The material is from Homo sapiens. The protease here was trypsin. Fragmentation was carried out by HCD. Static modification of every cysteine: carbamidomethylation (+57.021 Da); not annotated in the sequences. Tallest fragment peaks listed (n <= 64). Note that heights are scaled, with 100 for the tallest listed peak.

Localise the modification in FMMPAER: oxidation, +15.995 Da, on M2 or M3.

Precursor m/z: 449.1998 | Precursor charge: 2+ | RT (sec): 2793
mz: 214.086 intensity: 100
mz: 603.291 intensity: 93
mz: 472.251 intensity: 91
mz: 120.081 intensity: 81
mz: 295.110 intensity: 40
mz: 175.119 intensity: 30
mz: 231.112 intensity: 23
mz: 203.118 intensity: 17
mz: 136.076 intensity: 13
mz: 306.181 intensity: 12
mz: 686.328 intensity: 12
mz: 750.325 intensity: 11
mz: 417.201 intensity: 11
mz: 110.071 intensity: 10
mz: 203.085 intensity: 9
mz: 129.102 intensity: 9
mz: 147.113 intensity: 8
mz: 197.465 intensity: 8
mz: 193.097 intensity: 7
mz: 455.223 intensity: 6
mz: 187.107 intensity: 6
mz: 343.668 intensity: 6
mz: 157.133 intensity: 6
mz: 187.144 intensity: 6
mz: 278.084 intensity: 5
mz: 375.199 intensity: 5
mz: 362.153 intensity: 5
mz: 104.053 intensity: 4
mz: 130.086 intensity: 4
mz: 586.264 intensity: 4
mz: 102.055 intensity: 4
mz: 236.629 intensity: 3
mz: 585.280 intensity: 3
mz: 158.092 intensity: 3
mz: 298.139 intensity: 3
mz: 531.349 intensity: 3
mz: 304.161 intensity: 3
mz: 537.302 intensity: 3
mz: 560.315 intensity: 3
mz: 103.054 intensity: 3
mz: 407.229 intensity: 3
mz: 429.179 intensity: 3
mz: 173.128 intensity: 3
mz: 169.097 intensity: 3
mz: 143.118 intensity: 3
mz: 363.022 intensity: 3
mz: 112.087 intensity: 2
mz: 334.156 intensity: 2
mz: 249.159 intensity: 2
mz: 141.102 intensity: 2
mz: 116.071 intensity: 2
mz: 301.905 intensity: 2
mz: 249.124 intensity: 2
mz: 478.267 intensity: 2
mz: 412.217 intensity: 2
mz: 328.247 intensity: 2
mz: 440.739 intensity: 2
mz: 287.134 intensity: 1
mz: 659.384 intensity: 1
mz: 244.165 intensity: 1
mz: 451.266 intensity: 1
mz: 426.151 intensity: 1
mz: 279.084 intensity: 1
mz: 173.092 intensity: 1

The ions b2 at 295.110 and y5 at 603.291 fit M2 and not M3. The position is M2, as in FM[Oxidation]MPAER.

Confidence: high, 99%
Fragment matches: immonium E = 102.055, immonium M = 104.053, immonium R-NH3 = 112.087, immonium F = 120.081, int. PA-CO = 141.102, y1-NH3 = 158.092, int. PA = 169.097, y1 = 175.119, b2-CH4SO = 231.112, y4 2+ = 236.629, int. M[Oxidation]M = 279.084, y2-NH3 = 287.134, b2 = 295.110, int. PAE = 298.139, y2 = 304.161, b3-CH4SO = 362.153, y3 = 375.199, parent-CH4SO 2+ = 417.201, b3 = 426.151, int. MPAE = 429.179, y4-NH3 = 455.223, y4 = 472.251, y5-H2O = 585.280, y5-NH3 = 586.264, y5 = 603.291, y6-CH4SO = 686.328, y6 = 750.325